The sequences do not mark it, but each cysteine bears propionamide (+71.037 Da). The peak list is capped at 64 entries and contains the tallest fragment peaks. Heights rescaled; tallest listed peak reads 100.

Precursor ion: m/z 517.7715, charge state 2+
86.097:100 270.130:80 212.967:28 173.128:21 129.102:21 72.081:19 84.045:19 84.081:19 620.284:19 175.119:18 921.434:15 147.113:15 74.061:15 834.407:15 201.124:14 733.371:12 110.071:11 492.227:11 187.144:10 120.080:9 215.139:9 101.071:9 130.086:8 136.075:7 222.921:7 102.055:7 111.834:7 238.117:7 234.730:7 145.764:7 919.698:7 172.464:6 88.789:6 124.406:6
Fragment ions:
immonium T: 74.06
immonium E-H2O: 84.05
immonium K-NH3: 84.08
immonium L/I: 86.10
immonium Q: 101.07
immonium E: 102.06
y1-H2O+: 129.10
y1-NH3+: 130.09
y1+: 147.11
a2+: 173.13
internal-TL-CO: 187.14
b2+: 201.12
internal-TL: 215.14
y4+: 492.23
y5+: 620.28
y6+: 733.37
y7+: 834.41
y8+: 921.43
Top hit: LSTLQDTEK (confidence 0.99)
Mods: none
Elemental formula: C43H75N11O18
Theoretical neutral mass: 1033.5292 Da
Precursor mass error: -0.7 ppm
Observed mass: 1033.528 Da
Order not fixed by the main ion series: D6-E8

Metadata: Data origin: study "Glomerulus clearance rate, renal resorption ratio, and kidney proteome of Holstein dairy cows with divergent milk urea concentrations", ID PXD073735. The sample under study is from Bos taurus. The peptides come from proteins digested with trypsin. Which instrument? Q Exactive HF.